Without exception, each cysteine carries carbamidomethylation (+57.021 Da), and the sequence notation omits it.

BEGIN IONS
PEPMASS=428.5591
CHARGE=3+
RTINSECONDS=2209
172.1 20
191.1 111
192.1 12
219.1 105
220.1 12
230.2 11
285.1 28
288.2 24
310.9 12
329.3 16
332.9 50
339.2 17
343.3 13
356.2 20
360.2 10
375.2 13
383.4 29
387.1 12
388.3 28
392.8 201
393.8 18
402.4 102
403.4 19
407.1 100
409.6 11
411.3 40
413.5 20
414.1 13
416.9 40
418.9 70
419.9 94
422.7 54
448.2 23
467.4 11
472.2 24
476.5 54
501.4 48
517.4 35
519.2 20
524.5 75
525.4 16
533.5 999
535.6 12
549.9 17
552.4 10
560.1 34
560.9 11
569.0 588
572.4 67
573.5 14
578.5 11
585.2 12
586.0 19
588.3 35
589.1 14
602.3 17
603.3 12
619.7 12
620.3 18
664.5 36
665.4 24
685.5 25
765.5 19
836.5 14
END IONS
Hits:
1. M(ox)AILYNSSLQK (prob. 20%)
2. AFTKATVM(ox)GNAR isolated at M+1 (prob. 20%)
Fragment matches under the best match: 191.1 a2, 219.1 b2, 388.3 y3, 419.9 y7(2+), 422.7 precursor-H2O(3+), 533.5 y9(2+), 569.0 y10(2+)

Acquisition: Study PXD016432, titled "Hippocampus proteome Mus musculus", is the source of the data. This one is from Mus musculus. Proteins were cut into peptides with trypsin. Measured on Orbitrap Fusion ETD (CID). Fragment tolerance: 0.5 m/z.